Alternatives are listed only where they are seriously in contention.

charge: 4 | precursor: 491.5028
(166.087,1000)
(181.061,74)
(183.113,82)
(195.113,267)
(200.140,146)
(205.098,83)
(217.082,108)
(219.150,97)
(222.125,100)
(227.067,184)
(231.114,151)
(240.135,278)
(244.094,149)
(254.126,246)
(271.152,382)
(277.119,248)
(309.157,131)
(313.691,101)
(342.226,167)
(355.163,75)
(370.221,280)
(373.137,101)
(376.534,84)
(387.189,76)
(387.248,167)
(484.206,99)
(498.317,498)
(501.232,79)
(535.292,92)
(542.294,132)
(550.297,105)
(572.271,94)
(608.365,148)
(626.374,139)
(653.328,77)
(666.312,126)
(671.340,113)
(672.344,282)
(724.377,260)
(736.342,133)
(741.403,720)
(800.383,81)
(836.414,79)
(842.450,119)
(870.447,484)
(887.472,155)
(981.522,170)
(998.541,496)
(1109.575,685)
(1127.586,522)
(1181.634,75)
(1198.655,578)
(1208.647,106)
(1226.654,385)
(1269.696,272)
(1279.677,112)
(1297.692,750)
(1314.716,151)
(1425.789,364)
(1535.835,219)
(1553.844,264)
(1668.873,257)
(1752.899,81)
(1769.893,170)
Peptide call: NRVKQDEKEVAKQDEF, very high, 99%
Molecular formula: C83H135N25O30; Calculated mass: 1961.9807 Da; Share of listed intensity explained: 75%; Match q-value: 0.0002; Organism: Caenorhabditis elegans; Measured neutral mass: 1961.982 Da; Peptide ends: one end was not made by the enzyme; Order not shown by the fragments: N1-R2
Peak labels: y1 166.09, y5 666.31, y7 836.41, b2 271.15, b3 370.22, b4 498.32, b5 626.37, b5++ 313.69, b6 741.40, b7 870.45, b8 998.54, b9 1127.59, b9+++ 376.53, b10 1226.65, b11 1297.69, b12 1425.79, b13 1553.84, b14 1668.87, y2-H2O 277.12, b2-NH3 254.13, b5-H2O 608.37, b6-NH3 724.38, b8-NH3 981.52, b9-H2O 1109.58, b10-H2O 1208.65, b11-H2O 1279.68, b13-H2O 1535.84, a3 342.23, a7 842.45, a10 1198.66, a11 1269.70, internal AK 200.14, internal QD 244.09, internal QDE 373.14, internal EKE 387.19, internal KQDE 501.23

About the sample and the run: Sample origin: Caenorhabditis elegans. Sample details: strain: syp-4::ha(ie29); gfp::cosa-1(meIs8); genotype: HA-tagged SYP-4, GFP-tagged COSA-1; material: meiotic nuclei from germline; time: young adult (48 hours after L1); medium: peptone-enriched nematode growth medium with E. coli OP50; treatment: bait: anti-HA antibody (SYP-4::HA); extract: anti-HA immunoprecipitation, in-gel digestion. Peptides were produced with chymotrypsin as the protease.